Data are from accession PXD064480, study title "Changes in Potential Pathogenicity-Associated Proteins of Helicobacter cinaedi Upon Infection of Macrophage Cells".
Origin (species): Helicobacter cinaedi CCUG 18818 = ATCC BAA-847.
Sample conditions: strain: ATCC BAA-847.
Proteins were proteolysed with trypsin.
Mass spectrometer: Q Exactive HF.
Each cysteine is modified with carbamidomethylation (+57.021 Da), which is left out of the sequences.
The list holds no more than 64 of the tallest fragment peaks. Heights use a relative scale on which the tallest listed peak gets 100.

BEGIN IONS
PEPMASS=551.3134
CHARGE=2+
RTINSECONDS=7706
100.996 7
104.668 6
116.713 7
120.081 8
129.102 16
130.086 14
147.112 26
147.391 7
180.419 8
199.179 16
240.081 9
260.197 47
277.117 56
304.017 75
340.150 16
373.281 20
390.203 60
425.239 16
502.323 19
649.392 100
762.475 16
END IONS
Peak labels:
| m/z | ion |
|---|---|
| 120.08 | immonium F |
| 129.10 | y1-H2O |
| 130.09 | y1-NH3 |
| 147.11 | y1 |
| 260.20 | y2 |
| 277.12 | internal FE |
| 340.15 | b3 |
| 373.28 | y3 |
| 390.20 | internal IFE |
| 502.32 | y4 |
| 649.39 | y5 |
| 762.48 | y6 |
Candidates, best first: {"[Gln->pyro-Glu]-QDLIFEILK": "99%"}
Error: +0.4 ppm; Explained intensity: 73%; Backbone bonds with an ion: 6 of 8; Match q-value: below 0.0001